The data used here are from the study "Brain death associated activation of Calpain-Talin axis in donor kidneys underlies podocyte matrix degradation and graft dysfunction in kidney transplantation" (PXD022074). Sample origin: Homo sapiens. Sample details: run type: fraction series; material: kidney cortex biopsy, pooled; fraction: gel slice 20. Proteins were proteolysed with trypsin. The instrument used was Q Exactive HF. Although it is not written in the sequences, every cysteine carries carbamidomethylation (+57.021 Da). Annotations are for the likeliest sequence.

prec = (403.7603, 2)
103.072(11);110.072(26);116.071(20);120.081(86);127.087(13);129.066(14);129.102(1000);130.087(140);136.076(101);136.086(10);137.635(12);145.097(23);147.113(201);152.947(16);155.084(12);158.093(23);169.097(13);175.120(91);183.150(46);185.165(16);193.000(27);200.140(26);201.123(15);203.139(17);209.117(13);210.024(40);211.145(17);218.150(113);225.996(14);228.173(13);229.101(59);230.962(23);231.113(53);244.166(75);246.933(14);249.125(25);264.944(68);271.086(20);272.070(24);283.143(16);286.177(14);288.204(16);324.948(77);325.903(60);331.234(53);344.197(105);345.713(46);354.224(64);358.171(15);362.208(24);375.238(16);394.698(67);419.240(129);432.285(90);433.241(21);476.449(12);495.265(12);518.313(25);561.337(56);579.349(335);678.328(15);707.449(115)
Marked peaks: 147.113 [y1], 218.150 [y2], 331.234 [y3], 432.285 [y4], 579.349 [y5], 707.449 [y6], 354.224 [y6++], 228.173 [b2], 375.238 [b3], 129.102 [y1-H2O], 130.087 [y1-NH3], 200.140 [y2-H2O], 201.123 [y2-NH3], 561.337 [y5-H2O], 345.713 [y6-NH3++], 211.145 [b2-NH3], 286.177 [int. TLA], 344.197 [int. FTL-H2O], 362.208 [int. FTL], 120.081 [F immonium]
Suggested sequence: VKFTLAK
Conf.: 99%
Chemical formula: C39H67N9O9; Theoretical neutral mass: 805.5062 Da; Precursor error: -0.2 ppm; Share of listed intensity explained: 65%; Bonds covered: 6 of 6; Protein's organism: Homo sapiens; Neutral mass: 805.506 Da; Order not shown by the fragments: none